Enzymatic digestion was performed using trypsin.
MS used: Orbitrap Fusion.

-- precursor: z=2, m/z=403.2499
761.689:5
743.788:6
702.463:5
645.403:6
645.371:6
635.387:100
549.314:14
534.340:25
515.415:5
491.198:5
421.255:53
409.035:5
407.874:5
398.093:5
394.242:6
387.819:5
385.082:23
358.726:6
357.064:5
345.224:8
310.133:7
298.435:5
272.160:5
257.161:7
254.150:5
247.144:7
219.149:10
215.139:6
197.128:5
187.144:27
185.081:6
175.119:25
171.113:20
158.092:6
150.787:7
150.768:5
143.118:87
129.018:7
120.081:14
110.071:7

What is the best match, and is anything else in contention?
AVTIFVR
Certainty: strong
Alternative assignments: none

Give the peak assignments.
immonium F 120.081 | a2 143.118 | y1-NH3 158.092 | b2 171.113 | y1 175.119 | internal TI-CO 187.144 | internal TI-H2O 197.128 | internal TI 215.139 | internal FV-CO 219.149 | internal FV 247.144 | b3-H2O 254.150 | y2-NH3 257.161 | b3 272.160 | y6-H2O^2 358.726 | precursor-H2O^2 394.242 | y3 421.255 | y4 534.340 | y5 635.387

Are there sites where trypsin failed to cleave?
Count: 0.